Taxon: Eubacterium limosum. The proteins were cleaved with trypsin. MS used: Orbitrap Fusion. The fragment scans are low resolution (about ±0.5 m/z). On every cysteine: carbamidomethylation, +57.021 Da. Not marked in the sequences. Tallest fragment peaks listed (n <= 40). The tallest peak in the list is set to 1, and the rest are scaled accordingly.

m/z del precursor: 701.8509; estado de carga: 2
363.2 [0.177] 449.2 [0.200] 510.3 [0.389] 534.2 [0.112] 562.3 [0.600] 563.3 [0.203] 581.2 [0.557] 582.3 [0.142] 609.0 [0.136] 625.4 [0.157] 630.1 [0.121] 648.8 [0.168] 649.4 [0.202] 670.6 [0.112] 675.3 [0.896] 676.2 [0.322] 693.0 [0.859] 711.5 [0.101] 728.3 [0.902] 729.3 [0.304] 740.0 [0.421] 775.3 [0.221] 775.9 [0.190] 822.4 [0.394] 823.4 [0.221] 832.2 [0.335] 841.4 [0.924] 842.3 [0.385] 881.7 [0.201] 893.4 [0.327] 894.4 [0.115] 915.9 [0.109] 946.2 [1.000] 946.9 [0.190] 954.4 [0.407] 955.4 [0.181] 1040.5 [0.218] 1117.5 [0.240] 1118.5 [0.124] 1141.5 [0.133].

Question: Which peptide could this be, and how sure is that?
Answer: ADVYIIFAM[Oxidation]TDK, high

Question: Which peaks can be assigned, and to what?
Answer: 363.2 -> y3 | 449.2 -> b4 | 510.3 -> y4 | 534.2 -> a5 | 562.3 -> b5 | 581.2 -> y5 | 582.3 -> y5+i | 609.0 -> y10^2 | 675.3 -> b6 | 676.2 -> b6+i | 693.0 -> prec-H2O^2 | 728.3 -> y6 | 729.3 -> y6+i | 822.4 -> b7 | 841.4 -> y7 | 842.3 -> y7+i | 893.4 -> b8 | 894.4 -> b8+i | 954.4 -> y8 | 955.4 -> y8+i | 1040.5 -> b9 | 1117.5 -> y9 | 1118.5 -> y9+i | 1141.5 -> b10

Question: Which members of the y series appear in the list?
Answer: y3, y4, y5, y6, y7, y8, y9 and y10.

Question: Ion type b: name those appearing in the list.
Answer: b4, b5, b6, b7, b8, b9 and b10.

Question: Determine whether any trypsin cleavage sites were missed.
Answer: There are none.